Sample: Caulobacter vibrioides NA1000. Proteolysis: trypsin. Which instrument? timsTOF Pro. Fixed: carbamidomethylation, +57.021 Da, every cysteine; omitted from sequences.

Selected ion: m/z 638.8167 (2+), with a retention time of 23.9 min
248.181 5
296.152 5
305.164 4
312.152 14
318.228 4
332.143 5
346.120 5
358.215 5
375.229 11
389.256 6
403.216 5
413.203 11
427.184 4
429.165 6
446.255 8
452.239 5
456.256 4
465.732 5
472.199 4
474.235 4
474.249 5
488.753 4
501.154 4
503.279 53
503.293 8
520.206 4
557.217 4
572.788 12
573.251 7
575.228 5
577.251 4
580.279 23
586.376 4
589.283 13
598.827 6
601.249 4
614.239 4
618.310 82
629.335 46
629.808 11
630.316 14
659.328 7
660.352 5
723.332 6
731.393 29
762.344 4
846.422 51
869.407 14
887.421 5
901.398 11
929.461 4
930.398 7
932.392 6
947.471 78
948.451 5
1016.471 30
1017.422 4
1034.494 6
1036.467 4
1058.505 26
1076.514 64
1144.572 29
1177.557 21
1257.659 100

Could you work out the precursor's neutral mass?
(m/z − 1.00728) × 2 = 1275.619 Da.

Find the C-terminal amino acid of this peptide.
K, lysine.

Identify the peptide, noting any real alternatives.
- VTETDLDGAEVK, probability 99%

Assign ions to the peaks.
ion	m/z
b3-H2O	312.152
TET internal	332.143
y3	375.229
b4-H2O	413.203
y4	446.255
y9-NH3++	465.732
y9++	474.235
y5	503.279
y11-H2O++	580.279
y11++	589.283
y6	618.310
precursor-H2O++	629.808
precursor-NH3++	630.316
b6	659.328
y7	731.393
y8	846.422
y9-H2O	929.461
y9	947.471
y10-H2O	1058.505
y10	1076.514
y11	1177.557

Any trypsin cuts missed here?
No missed cleavages.

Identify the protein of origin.
histidine kinase (CCNA_02842, A0A0H3CAU7), residues 118 to 129.

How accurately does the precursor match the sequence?
We calculate m/z 638.8170, so the error is -0.5 ppm.